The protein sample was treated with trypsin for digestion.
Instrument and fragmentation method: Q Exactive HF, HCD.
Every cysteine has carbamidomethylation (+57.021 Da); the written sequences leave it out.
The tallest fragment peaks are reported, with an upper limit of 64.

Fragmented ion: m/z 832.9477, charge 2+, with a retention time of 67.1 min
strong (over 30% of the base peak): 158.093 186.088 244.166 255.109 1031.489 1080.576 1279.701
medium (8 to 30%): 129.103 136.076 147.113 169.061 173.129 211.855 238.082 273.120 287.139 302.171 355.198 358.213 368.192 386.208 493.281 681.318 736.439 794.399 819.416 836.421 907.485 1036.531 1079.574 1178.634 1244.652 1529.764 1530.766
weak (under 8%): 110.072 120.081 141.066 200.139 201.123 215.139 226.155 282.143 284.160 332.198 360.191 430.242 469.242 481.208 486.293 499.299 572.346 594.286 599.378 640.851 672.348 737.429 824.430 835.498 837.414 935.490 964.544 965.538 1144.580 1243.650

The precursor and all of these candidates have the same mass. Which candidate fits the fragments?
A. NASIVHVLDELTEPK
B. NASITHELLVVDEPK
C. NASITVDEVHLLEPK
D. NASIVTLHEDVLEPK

Candidate C, NASITVDEVHLLEPK. b and y ions that find a matching peak: 6 for A, 7 for B, 13 for C and 8 for D.

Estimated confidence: very strong, 99%
Peak assignments: 110.072 -> H immonium | 129.103 -> y1-H2O | 147.113 -> y1 | 158.093 -> a2 | 169.061 -> b2-NH3 | 173.129 -> int(SI-CO) | 186.088 -> b2 | 201.123 -> int(SI) | 215.139 -> int(IT) | 226.155 -> y2-H2O | 244.166 -> y2 | 255.109 -> b3-H2O | 273.120 -> b3 | 284.160 -> int(SIT-H2O) | 302.171 -> int(SIT) | 355.198 -> y3-H2O | 368.192 -> b4-H2O | 386.208 -> b4 | 469.242 -> b5-H2O | 481.208 -> int(DEVH) | 486.293 -> y4 | 493.281 -> int(HLLE) | 599.378 -> y5 | 736.439 -> y6 | 824.430 -> prec-NH3++ | 835.498 -> y7 | 964.544 -> y8 | 1079.574 -> y9 | 1080.576 -> y9 13C | 1178.634 -> y10 | 1279.701 -> y11